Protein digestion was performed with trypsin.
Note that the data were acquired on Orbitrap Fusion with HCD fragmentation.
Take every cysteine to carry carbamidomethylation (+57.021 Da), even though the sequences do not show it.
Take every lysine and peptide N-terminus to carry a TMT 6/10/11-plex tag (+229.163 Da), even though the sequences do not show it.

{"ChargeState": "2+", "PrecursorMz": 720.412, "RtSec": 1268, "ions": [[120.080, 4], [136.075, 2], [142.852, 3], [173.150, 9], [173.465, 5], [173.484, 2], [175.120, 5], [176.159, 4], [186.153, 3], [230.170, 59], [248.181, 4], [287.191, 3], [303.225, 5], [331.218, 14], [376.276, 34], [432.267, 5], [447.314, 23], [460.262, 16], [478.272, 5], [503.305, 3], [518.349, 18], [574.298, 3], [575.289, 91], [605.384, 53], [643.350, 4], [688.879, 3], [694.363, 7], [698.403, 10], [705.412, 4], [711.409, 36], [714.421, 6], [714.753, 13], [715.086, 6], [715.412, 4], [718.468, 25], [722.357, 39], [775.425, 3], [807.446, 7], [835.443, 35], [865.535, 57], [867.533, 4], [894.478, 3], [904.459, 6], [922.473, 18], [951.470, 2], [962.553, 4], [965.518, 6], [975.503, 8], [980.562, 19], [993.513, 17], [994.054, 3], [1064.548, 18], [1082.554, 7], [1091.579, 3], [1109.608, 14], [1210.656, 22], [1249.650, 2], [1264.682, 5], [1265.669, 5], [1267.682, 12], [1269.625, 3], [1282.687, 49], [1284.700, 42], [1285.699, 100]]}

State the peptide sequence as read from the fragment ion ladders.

The precursor's neutral mass is 1438.809 Da, given m/z 720.412 and charge 2+.

y-ion series, C-terminus onward, starting at 19.018 (water plus a proton):
y1 376.276: +357.258 = K(+229.16)
y2 447.314: +71.038 = A
y3 518.349: +71.035 = A
y4 605.384: +87.035 = S
y5 718.468: +113.084 = L/I
y6 865.535: +147.067 = F
y7 980.562: +115.027 = D
y8 1109.608: +129.046 = E
From the last y ion up to MH+: 330.21 = T with the terminal +229.16

For the b series, read from the N-terminus and start from a proton (1.007):
b1 331.218: +330.211 = T with the terminal +229.16
b2 460.262: +129.044 = E
b3 575.289: +115.027 = D
b4 722.357: +147.068 = F
b5 835.443: +113.086 = L/I
b6 922.473: +87.030 = S
b7 993.513: +71.040 = A
b8 1064.548: +71.035 = A
Taking water and the last b ion from MH+ leaves 357.26 = K(+229.16)

The matched peptide reads TEDFISAAK and has a calculated mass of 1438.807 Da. The steps do not tell L from I, so the letters chosen there are not shown by the ladders.

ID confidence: 0.99
Fragment annotation: 120.08 = F immonium, 230.17 = intact tag, 303.23 = a1, 331.22 = b1, 376.28 = y1, 432.27 = a2, 447.31 = y2, 460.26 = b2, 518.35 = y3, 575.29 = b3, 605.38 = y4, 694.36 = a4, 711.41 = precursor-H2O 2+, 718.47 = y5, 722.36 = b4, 807.45 = a5, 835.44 = b5, 865.54 = y6, 894.48 = a6, 904.46 = b6-H2O, 922.47 = b6, 962.55 = y7-H2O, 965.52 = a7, 975.50 = b7-H2O, 980.56 = y7, 993.51 = b7, 1064.55 = b8, 1109.61 = y8